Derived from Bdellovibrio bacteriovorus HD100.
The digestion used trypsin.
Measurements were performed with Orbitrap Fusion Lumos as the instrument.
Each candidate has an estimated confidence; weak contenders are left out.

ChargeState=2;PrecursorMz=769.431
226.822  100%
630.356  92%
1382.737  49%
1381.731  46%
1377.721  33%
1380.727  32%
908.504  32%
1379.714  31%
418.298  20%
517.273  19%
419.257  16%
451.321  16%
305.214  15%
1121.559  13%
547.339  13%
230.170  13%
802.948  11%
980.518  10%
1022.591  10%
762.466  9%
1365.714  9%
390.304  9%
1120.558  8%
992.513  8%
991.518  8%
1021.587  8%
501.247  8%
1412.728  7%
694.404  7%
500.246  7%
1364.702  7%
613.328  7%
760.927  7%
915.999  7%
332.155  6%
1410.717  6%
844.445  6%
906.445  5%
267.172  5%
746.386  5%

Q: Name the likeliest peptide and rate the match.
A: [+304.2071]-LEFVDLPASSR
Confidence: high, 99%
Other contenders: none in contention

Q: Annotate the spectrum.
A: 305.214 [cleaved tag] | 332.155 [y3-NH3+] | 390.304 [a1+] | 418.298 [b1+] | 500.246 [y5-NH3+] | 517.273 [y5+] | 547.339 [b2+] | 613.328 [y6-NH3+] | 630.356 [y6+] | 694.404 [b3+] | 844.445 [y8+] | 908.504 [b5+] | 991.518 [y9+] | 992.513 [y9+ isotope] | 1021.587 [b6+] | 1022.591 [b6+ isotope] | 1120.558 [y10+]

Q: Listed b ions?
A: b1, b2, b3, b5 and b6.

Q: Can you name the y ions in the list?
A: y5, y6, y8, y9 and y10.